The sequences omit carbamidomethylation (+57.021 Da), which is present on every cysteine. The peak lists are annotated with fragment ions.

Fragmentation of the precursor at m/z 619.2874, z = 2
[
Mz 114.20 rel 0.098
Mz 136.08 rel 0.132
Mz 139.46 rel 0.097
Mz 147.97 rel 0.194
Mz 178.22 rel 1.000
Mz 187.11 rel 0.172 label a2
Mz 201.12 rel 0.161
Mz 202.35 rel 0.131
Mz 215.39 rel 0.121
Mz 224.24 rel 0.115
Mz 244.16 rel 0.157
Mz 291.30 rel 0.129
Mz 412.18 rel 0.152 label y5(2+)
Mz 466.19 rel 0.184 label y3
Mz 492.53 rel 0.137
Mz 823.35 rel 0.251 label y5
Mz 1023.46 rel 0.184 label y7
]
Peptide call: DVSLK(+114.04)DCMR
Probability: 90%
Calculated mass: 1236.5591 Da | Error: +0.9 ppm | Bond coverage: 3 of 8 | Taxon: Homo sapiens | Measured neutral mass: 1236.560 Da | Order taken from the database: D1-V2, S3-L4, K5-D6, C7-R9

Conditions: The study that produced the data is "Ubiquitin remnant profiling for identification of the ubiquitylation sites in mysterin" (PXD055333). Sample organism: Homo sapiens. The sample: strain: HEK293T; material: cells; genotype: mysterin RING finger and ATPase mutant (H4014N/K2426A/K2775A) overexpression; extract: K-ε-GG ubiquitin remnant peptide enrichment. The proteins had been digested by trypsin. How were the spectra acquired? On Orbitrap Fusion Lumos, using HCD.